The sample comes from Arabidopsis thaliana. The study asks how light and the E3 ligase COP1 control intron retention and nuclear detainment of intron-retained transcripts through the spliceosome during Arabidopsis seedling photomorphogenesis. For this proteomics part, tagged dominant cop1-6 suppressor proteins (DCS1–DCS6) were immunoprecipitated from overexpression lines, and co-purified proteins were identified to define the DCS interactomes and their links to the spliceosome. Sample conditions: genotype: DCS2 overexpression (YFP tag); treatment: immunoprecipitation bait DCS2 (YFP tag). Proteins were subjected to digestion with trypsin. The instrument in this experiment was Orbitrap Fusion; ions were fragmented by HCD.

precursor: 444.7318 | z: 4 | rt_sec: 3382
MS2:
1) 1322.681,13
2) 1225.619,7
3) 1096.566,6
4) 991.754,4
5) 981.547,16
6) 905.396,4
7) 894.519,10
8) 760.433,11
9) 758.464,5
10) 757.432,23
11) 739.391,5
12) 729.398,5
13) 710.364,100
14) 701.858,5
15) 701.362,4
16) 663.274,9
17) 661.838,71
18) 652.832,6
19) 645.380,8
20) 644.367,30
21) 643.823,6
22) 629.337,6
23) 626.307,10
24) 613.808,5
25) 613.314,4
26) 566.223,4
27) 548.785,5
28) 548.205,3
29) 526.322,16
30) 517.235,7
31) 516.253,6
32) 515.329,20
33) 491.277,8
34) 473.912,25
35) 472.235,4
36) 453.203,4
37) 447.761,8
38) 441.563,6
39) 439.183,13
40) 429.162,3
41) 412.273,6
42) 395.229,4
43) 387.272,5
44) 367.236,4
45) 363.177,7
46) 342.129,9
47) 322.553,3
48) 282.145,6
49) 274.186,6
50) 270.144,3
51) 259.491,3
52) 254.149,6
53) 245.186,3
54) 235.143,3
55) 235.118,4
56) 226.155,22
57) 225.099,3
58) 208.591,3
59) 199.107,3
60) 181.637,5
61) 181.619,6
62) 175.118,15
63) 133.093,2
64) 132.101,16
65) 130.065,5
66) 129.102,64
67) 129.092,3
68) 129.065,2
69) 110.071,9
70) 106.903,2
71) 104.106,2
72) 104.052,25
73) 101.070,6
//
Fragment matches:
175.118  y1 +R
274.186  y2 +V
387.272  y3 +I
515.329  y4 +Q
644.367  y5 +E
894.519  y7 +HL
447.761  y7²⁺
981.547  y8 +S
491.277  y8²⁺
1096.566  y9 +D
548.785  y9²⁺
1225.619  y10 +E
613.314  y10²⁺
1322.681  y11 +P
661.838  y11²⁺
441.563  y11³⁺
710.364  y12²⁺ +P
473.912  y12³⁺
652.832  y11-H2O²⁺
701.362  y12-H2O²⁺
701.858  y12-NH3²⁺
225.099  int(SH)
226.155  int(PK)
342.129  int(PED)
429.162  int(PEDS)
439.183  int(PPED)
566.223  int(PEDSH)
663.274  int(PPEDSH)
101.070  Imm-Q
104.052  Imm-M
110.071  Imm-H
Top hit: MPKPPEDSHLEQIVR
How sure: 99%
Modified residues: none
Precursor error: -3.1 ppm
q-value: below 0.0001
Observed mass: 1774.898 Da
Order not fixed by the main ion series: M1-K3, H9-L10